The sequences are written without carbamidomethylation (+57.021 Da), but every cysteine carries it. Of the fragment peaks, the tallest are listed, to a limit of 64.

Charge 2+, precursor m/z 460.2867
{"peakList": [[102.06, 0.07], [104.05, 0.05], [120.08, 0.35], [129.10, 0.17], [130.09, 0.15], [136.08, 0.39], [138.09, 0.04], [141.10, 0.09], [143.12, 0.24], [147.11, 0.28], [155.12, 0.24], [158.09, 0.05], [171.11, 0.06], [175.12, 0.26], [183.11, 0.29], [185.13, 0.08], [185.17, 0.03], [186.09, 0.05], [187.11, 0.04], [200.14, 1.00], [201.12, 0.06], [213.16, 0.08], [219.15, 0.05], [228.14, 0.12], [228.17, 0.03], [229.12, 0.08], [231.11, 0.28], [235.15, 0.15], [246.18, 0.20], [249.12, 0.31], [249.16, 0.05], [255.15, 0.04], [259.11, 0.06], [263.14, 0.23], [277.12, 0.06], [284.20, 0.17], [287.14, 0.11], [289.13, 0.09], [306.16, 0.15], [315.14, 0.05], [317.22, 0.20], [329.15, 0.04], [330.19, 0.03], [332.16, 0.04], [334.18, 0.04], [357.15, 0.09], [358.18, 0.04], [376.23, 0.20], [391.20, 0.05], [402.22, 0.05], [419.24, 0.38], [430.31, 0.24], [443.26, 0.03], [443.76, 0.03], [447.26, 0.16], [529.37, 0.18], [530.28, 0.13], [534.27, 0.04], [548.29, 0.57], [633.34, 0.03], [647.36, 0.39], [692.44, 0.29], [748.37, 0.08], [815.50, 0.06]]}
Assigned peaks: y(1)+ +K = 147.11; y(2)+ +V = 246.18; y(3)+ +A = 317.22; y(4)+ +L = 430.31; y(5)+ +V = 529.37; y(6)+ +Y = 692.44; b(2)+ +NL = 228.14; b(3)+ +Y = 391.20; y(1)-H2O+ = 129.10; y(1)-NH3+ = 130.09; y(2)-H2O+ = 228.17; a(2)+ = 200.14; int VLA = 284.20; int LYV = 376.23; int YVLA = 447.26; Y immonium = 136.08
Best match: NLYVLAVK (99%)
Modifications: none
Molecular formula: C44H74N10O11
Calculated mass: 918.5539 Da
Precursor error: +5.4 ppm
Explained intensity: 39%
Cleavages seen: 6 of 7
Protein: Large ribosomal subunit protein uL14 (RPL23A, A0A1D8PPT5)
Location: 33-40

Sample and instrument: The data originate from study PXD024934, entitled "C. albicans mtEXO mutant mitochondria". The sample was taken from Candida albicans. Conditions of this sample: material: isolated mitochondria; extract: FASP trypsin digest. Proteins were proteolysed with trypsin. Fragmentation: HCD; instrument: LTQ Orbitrap Elite.